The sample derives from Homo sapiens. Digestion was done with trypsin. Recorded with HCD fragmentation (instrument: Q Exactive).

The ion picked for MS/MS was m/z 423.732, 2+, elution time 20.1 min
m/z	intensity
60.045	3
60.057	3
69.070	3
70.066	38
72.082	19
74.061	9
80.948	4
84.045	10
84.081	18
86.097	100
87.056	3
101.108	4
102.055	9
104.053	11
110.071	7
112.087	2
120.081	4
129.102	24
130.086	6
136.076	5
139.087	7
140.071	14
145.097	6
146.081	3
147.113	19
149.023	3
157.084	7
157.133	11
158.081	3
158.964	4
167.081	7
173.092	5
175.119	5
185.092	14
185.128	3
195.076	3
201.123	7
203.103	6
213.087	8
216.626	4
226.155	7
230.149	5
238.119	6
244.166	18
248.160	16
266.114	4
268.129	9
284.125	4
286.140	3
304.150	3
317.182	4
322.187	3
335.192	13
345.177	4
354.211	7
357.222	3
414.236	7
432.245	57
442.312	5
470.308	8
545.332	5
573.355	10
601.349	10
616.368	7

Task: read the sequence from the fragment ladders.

At charge 2+, a precursor m/z of 423.732 gives a neutral mass of 845.449 Da.

The y series is read from the C-terminus and starts from water plus a proton (19.018):
y1 147.113: +128.095 = K
y2 248.160: +101.047 = T
y3 335.192: +87.032 = S
y4 432.245: +97.053 = P
y5 545.332: +113.087 = L/I
y6 616.368: +71.036 = A
From the last y ion to the intact peptide (MH+): 230.09 = a gap that may be E + T (this step gives no order)

Reading, N- to C-terminus: {230.09}ALPSTK (unresolved stretches are given as masses). Read L as L or I.

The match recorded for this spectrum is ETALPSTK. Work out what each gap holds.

- ET: calculated 230.090, observed 230.09
Its calculated mass is 845.449 Da, and the precursor gives 845.449.

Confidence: 99%
Matched peaks: 147.113 is y1, 248.160 is y2, 335.192 is y3, 432.245 is y4, 216.626 is y4^2, 545.332 is y5, 616.368 is y6, 129.102 is y1-H2O, 130.086 is y1-NH3, 230.149 is y2-H2O, 317.182 is y3-H2O, 414.236 is y4-H2O, 213.087 is b2-H2O, 284.125 is b3-H2O, 102.055 is a1, 203.103 is a2, 145.097 is TA-CO internal, 157.133 is AL-CO internal, 167.081 is PS-H2O internal, 173.092 is TA internal, 185.092 is PS internal, 185.128 is AL internal, 268.129 is PST-H2O internal, 286.140 is PST internal, 60.045 is immonium S, 70.066 is immonium P, 74.061 is immonium T, 84.045 is immonium E-H2O, 84.081 is immonium K-NH3, 86.097 is immonium L/I, 101.108 is immonium K